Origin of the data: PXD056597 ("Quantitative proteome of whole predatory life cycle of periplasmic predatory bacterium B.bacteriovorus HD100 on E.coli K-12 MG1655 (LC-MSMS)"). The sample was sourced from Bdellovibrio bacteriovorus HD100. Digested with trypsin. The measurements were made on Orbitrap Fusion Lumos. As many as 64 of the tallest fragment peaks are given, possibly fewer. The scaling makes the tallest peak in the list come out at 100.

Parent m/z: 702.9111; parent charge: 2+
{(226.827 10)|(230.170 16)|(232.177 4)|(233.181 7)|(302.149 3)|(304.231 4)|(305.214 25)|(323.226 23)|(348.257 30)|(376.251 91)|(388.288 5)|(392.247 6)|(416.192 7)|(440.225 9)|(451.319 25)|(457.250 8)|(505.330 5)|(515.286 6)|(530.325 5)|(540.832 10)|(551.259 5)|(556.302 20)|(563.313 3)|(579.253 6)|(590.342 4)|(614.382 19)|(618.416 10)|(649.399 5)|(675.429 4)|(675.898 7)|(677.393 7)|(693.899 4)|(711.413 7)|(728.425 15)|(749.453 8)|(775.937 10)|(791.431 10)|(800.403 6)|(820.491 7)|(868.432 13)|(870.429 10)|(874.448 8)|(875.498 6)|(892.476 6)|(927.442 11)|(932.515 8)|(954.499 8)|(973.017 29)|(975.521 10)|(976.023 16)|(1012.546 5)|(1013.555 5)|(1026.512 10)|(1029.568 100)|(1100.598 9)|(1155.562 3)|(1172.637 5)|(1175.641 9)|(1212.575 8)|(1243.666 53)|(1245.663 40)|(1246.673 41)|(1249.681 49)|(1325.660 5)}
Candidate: [+304.2071]-APGFNYK[+304.2071]
Assignment confidence: 99%
Modifications: a TMTpro tag on the N-terminus and a TMTpro tag on K7
Precursor error: +1.3 ppm
Share of listed intensity explained: 42%
Backbone bonds with an ion: 6 of 6
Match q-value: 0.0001
Source protein: Uncharacterized conserved (Bd1075, Q6MNZ7)
Protein positions: 231-237
Peak annotations: y6 at 1029.568, b1 at 376.251, a1 at 348.257, y1 at 451.319, whole tag at 305.214, y2 at 614.382, y3 at 728.425, b5 at 791.431, y5 at 932.515, b6 at 954.499, b4 at 677.393, int. PGFN at 416.192, int. PGFNY at 579.253, y6^2+ at 515.286, y4 at 875.498, y6-NH3 13C at 1013.555, b3 at 530.325, y6-NH3 at 1012.546, a4 at 649.399, prec-H2O^2+ at 693.899, int. PGF at 302.149